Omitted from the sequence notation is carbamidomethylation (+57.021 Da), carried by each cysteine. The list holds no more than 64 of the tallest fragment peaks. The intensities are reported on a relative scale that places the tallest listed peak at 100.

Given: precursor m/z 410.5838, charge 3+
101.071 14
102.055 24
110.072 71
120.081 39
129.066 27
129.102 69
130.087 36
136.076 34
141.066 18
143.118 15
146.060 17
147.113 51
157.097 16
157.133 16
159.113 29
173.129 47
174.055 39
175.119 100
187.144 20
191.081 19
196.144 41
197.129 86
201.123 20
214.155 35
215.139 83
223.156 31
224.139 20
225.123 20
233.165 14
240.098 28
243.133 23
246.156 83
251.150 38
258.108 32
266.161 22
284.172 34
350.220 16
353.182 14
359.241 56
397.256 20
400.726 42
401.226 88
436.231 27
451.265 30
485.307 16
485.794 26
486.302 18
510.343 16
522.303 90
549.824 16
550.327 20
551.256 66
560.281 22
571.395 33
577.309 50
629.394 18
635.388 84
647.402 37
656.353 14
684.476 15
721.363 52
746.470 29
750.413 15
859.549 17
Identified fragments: y1 +K at 147.11; y2 +H at 284.17; y3 +L at 397.26; y4 +I at 510.34; y5 +H at 647.40; y6 +V at 746.47; y7 +I at 859.55; b2 +LE at 243.13; y1-H2O at 129.10; y1-NH3 at 130.09; y2-H2O at 266.16; y8-NH3++ at 485.79; y9-H2O++ at 549.82; y9-NH3++ at 550.33; b2-H2O at 225.12; b3-H2O at 353.18; a2 at 215.14; int. IVH at 350.22; imm(Q) at 101.07; imm(E) at 102.06; imm(H) at 110.07
Top candidate: LEQIVHILHK
Confidence: 99%
Modified residues: none; Molecular formula: C57H96N16O14; Mass error: +0.3 ppm; Matched intensity: 29%; Bonds covered: 8 of 9; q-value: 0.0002; Source protein: 4-hydroxythreonine-4-phosphate dehydrogenase (pdxA, Q9KUS1); Species: Vibrio cholerae

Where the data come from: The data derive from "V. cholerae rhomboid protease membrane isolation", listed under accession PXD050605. organism=Vibrio cholerae O1 biovar El Tor str. N16961. Sample conditions: strain: N16961; material: membrane fraction; fraction: gel band 10. Proteolytic enzyme: trypsin. Instrument | Orbitrap Fusion Lumos.